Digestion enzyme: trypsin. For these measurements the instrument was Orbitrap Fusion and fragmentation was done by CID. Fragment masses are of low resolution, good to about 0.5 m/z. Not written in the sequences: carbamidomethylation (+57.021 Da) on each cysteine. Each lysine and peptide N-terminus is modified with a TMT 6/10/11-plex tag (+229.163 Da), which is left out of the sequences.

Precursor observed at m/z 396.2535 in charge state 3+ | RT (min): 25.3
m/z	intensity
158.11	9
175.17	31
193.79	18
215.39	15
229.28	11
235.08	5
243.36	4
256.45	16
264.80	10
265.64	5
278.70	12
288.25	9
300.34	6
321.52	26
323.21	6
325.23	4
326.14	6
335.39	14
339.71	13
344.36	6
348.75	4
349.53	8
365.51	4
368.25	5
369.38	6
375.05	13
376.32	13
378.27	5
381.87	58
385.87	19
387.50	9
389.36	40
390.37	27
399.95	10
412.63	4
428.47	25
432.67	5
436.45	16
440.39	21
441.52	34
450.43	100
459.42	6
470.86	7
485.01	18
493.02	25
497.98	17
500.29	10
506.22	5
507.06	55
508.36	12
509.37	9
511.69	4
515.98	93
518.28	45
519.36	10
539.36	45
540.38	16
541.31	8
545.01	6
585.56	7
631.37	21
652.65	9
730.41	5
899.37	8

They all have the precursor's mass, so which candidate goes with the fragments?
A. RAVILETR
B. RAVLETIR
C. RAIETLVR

Answer B: RAVLETIR. Matched b and y ion counts: 11 for A, 16 for B and 8 for C.

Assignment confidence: secure, 99%
Marked peaks:
- 175.17: y1
- 288.25: y2
- 389.36: y3
- 518.28: y4
- 631.37: y5
- 730.41: y6
- 193.79: b1^2
- 229.28: b2^2
- 278.70: b3^2
- 335.39: b4^2
- 399.95: b5^2
- 450.43: b6^2
- 507.06: b7^2
- 158.11: y1-17
- 500.29: y4-18
- 539.36: b3-17
- 441.52: b6-18^2
- 497.98: b7-18^2
- 519.36: y4 iso1
- 540.38: b3-17 iso1